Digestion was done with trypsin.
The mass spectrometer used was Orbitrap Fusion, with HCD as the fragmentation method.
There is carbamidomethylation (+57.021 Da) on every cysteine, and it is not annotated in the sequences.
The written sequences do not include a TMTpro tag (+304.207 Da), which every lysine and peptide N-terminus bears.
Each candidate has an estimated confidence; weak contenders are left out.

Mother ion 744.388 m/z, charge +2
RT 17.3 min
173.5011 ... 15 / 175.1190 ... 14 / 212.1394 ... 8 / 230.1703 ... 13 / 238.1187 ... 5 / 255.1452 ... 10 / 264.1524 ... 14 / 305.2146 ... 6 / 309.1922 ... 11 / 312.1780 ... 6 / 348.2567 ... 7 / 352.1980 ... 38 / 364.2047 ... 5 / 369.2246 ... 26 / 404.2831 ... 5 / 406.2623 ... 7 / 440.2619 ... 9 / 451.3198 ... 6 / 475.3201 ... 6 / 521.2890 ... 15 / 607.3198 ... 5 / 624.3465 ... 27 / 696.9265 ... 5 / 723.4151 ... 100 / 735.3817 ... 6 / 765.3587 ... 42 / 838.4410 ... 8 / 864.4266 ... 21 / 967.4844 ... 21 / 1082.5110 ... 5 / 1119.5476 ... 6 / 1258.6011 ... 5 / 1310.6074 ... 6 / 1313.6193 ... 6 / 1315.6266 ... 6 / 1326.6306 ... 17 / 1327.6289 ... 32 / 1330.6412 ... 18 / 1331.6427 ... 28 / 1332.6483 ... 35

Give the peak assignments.
175.1190,y1
369.2246,y3
440.2619,y4
264.1524,y5++
624.3465,y6
723.4151,y7
838.4410,y8
967.4844,y9
1082.5110,y10
406.2623,b1
521.2890,b2
765.3587,b4
864.4266,b5
1119.5476,b8
255.1452,y2-NH3
352.1980,y3-NH3
607.3198,y6-NH3
735.3817,parent-H2O++
305.2146,whole tag

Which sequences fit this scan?
TDEDVPSAPPR
Probability correct: 0.99

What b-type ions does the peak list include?
b1, b2, b4, b5 and b8.